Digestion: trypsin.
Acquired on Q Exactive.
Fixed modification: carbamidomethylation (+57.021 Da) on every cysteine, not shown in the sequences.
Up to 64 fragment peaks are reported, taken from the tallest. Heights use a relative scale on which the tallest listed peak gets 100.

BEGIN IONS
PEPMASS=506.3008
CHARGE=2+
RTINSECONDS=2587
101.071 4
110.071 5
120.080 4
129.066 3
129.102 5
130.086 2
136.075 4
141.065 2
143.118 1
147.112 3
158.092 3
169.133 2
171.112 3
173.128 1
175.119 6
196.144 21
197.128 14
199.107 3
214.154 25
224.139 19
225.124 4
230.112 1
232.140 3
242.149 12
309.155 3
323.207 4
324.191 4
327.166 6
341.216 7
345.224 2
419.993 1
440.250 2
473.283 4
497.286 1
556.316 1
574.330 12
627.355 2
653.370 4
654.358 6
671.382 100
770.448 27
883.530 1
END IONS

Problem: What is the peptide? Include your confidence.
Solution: QLVPTQLGR - 99%

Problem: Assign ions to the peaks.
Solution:
  175.119 y1+
  232.140 y2+
  345.224 y3+
  473.283 y4+
  574.330 y5+
  671.382 y6+
  770.448 y7+
  883.530 y8+
  242.149 b2+
  341.216 b3+
  158.092 y1-NH3+
  556.316 y5-H2O+
  653.370 y6-H2O+
  654.358 y6-NH3+
  224.139 b2-H2O+
  225.124 b2-NH3+
  323.207 b3-H2O+
  324.191 b3-NH3+
  101.071 a1+
  214.154 a2+
  143.118 internal LG-CO
  169.133 internal VP-CO
  171.112 internal LG
  197.128 internal VP
  199.107 internal PT
  230.112 internal TQ
  309.155 internal PTQ-H2O
  327.166 internal PTQ
  440.250 internal PTQL

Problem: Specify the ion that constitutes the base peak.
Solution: The ion observed at m/z 671.382 is y6+. It represents the last 6 residues (PTQLGR), charge 1+.

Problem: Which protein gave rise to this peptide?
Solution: DNA topoisomerase 1 (topA, A0AA87NPK7, Treponema medium), residues 506 to 514; number of other genes with the same peptide: 1.